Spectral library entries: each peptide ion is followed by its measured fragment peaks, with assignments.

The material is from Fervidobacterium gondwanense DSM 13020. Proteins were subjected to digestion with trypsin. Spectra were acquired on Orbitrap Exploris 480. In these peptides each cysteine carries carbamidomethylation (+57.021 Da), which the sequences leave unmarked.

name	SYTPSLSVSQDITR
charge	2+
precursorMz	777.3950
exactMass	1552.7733
* 125.741 7
* 137.518 8
* 167.081 9 = int. PS-H2O
* 175.119 13 = y1
* 185.092 20 = int. PS
* 223.108 64 = a2
* 226.532 32
* 226.564 91
* 251.103 48 = b2
* 257.252 8
* 298.178 16 = int. PSL
* 352.150 15 = b3
* 504.273 9 = y4
* 601.822 24 = y11++
* 652.344 11 = y12++
* 719.372 42 = y6
* 818.438 27 = y7
* 905.469 85 = y8
* 1018.549 26 = y9
* 1105.581 49 = y10
* 1202.641 100 = y11
* 1204.659 13
* 1303.683 12 = y12
Posterior probability: 99%

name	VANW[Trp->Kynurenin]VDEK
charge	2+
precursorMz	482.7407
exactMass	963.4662
* 129.102 19 = y1-H2O
* 143.118 71 = a2
* 147.113 13 = y1
* 171.113 42 = b2
* 174.055 13
* 186.089 9 = int. AN
* 226.553 100
* 231.875 8
* 233.095 7
* 258.147 19 = y2-H2O
* 276.156 29 = y2
* 305.125 18 = int. NW[Trp->Kynurenin]
* 327.063 8
* 391.182 32 = y3
* 417.477 7
* 490.255 17 = y4
* 680.325 15 = y5
* 777.347 10 = y6-NH3
* 794.191 8
* 794.367 40 = y6
* 865.414 36 = y7
* 915.038 9
* 971.654 8
Posterior probability: 90%

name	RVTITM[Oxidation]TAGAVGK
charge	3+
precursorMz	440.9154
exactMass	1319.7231
* 122.097 7
* 129.102 62 = y1-H2O
* 130.086 17 = y1-NH3
* 131.118 9
* 136.076 12
* 147.113 18 = y1
* 150.215 6
* 155.080 8
* 159.092 30
* 174.870 8
* 204.134 19 = y2
* 223.107 19
* 226.120 11
* 226.528 7
* 226.552 100
* 250.542 7
* 277.178 8 = b5-H2O++
* 303.204 11 = y3
* 357.226 11 = b3
* 359.078 7
* 422.724 7
* 431.259 22 = y5
* 470.309 24 = b4
* 517.309 11
* 553.347 24 = b5-H2O
* 571.358 23 = b5
* 603.350 9 = y7
* 630.396 16
* 637.342 14
* 684.402 11
* 685.386 7
* 744.054 8
* 791.811 7
* 812.503 8
Posterior probability: 99%